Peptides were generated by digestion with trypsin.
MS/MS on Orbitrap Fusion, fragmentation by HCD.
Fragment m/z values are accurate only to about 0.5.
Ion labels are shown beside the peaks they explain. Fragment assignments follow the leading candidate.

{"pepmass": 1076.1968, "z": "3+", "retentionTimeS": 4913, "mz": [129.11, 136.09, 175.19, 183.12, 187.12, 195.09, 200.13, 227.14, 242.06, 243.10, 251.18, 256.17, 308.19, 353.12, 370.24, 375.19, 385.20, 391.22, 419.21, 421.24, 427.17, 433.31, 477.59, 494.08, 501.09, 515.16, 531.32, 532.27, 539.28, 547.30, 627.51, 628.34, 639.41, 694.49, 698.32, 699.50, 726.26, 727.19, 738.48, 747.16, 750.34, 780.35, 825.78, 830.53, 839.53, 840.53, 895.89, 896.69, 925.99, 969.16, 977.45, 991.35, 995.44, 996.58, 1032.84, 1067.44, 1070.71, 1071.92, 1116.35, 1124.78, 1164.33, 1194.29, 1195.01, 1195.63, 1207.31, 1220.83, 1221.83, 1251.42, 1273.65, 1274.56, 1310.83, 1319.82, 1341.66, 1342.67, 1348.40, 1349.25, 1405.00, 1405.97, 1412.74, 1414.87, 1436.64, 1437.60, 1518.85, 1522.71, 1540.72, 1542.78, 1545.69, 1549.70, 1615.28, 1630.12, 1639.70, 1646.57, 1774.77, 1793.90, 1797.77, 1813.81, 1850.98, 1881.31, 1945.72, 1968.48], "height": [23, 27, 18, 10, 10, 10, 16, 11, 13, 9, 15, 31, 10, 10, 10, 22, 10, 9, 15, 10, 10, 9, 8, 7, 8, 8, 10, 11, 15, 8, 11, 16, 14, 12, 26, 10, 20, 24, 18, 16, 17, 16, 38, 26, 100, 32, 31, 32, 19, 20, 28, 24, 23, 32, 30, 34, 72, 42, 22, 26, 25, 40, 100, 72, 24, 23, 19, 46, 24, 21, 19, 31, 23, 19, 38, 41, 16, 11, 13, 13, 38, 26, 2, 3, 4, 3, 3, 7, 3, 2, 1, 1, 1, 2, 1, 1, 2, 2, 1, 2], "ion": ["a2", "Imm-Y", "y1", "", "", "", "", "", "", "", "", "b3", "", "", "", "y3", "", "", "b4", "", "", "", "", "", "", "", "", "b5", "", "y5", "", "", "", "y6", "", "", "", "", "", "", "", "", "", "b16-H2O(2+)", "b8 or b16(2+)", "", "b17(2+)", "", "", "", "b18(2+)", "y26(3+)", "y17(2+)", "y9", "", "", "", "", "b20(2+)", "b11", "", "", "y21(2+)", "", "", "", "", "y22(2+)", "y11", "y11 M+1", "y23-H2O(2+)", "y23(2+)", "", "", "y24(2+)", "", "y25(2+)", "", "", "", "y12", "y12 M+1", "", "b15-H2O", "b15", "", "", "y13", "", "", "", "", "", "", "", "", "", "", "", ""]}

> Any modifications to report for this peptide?
Nope.

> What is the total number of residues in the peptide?
Its length is 29 residues.

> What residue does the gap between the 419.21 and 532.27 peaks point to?
The spacing of 113.06 matches leucine or isoleucine (L/I), whose residue mass is 113.08.

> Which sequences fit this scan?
{"GVVYLGHLPSTLSESHIYNYCAQFGDISR": 0.99}

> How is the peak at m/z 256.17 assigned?
m/z 256.17 corresponds to b3, i.e. the first 3 residues (GVV), charge 1+.

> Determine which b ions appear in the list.
b3, b4, b5, b11, b15, b17, b18 and b20.

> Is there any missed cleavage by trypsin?
Missed cleavages: none.

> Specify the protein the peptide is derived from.
MKI67 FHA domain-interacting nucleolar phosphoprotein (Nifk, Q91VE6), residues 47 to 75.